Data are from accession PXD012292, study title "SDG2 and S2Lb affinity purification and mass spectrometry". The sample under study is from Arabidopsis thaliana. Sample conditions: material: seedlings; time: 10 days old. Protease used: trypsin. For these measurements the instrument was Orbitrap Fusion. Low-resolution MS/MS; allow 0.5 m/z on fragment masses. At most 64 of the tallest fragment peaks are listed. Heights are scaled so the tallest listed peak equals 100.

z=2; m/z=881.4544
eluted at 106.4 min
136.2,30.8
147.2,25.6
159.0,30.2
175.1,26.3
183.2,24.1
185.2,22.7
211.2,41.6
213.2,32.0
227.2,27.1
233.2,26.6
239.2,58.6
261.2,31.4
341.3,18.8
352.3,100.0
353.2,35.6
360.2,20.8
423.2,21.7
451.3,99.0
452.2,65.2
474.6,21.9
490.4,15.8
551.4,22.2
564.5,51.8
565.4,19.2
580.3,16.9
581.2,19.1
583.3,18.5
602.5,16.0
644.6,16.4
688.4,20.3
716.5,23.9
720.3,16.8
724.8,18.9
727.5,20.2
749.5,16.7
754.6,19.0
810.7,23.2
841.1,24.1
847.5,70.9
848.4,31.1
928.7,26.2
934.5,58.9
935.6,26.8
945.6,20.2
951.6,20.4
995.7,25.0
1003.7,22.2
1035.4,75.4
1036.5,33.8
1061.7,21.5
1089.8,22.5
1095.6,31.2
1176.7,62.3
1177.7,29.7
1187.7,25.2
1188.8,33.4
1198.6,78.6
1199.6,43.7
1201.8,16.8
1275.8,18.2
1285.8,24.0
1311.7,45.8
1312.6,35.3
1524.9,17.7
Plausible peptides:
  [Delta:H(2)C(2)]-VILVLYTSPTC[Carbamidomethyl]GPC[Carbamidomethyl]R | 85%
PTMs: an acetaldehyde adduct on the N-terminus, carbamidomethylation on C11 and carbamidomethylation on C14; Calculated mass: 1760.8953 Da; Bonds covered: 8 of 14; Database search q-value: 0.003
Peak labels: 175.1 (y1) | 847.5 (y7) | 934.5 (y8) | 1035.4 (y9) | 1198.6 (y10) | 1311.7 (y11) | 239.2 (b2) | 352.3 (b3) | 451.3 (b4) | 564.5 (b5) | 727.5 (b6) | 211.2 (a2) | 136.2 (imm. Y) | 565.4 (b5 13C) | 848.4 (y7 13C) | 935.6 (y8 13C) | 1036.5 (y9 13C) | 1199.6 (y10 13C) | 1312.6 (y11 13C)